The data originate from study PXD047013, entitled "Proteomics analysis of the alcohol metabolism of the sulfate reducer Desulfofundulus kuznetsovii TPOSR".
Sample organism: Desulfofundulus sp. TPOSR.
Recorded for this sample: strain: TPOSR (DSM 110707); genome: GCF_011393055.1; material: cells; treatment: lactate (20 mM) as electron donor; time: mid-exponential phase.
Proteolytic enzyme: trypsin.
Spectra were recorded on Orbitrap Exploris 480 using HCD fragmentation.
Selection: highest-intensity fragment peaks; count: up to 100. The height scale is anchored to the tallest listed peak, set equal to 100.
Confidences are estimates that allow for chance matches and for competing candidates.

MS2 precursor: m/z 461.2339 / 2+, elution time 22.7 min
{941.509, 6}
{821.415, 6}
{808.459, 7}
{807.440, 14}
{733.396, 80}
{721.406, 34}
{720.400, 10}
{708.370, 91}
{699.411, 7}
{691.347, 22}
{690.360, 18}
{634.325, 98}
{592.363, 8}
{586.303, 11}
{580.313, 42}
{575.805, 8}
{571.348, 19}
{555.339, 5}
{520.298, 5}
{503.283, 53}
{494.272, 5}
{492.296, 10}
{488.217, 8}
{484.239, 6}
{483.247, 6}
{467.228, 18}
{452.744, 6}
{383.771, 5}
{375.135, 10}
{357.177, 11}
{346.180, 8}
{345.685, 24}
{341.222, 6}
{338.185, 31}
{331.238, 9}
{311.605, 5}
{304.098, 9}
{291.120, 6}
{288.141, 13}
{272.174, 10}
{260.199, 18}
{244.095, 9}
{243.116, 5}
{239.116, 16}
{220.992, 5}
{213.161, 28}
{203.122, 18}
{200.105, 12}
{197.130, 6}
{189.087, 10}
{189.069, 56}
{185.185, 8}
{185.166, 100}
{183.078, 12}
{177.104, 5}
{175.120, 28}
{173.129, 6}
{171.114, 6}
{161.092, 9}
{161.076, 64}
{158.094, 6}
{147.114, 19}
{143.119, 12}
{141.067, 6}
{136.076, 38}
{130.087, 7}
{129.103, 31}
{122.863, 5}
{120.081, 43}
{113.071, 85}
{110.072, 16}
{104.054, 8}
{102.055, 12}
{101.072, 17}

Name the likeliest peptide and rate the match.
GMVMGDALK
Confidence: 99%

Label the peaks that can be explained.
147.114 (y1), 260.199 (y2), 331.238 (y3), 503.283 (y5), 634.325 (y6), 733.396 (y7), 189.069 (b2), 288.141 (b3), 129.103 (y1-H2O), 130.087 (y1-NH3), 161.076 (a2), 244.095 (internal GDA), 304.098 (internal MGD), 357.177 (internal GDAL), 375.135 (internal MGDA), 104.054 (imm M)

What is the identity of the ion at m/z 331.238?
m/z 331.238 is identified as y3, representing the last 3 residues (ALK), charge 1+.

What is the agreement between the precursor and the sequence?
The theoretical m/z is 461.2303, which gives an error of +7.9 ppm.

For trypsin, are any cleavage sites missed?
No missed cleavages.

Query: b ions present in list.
b2 and b3.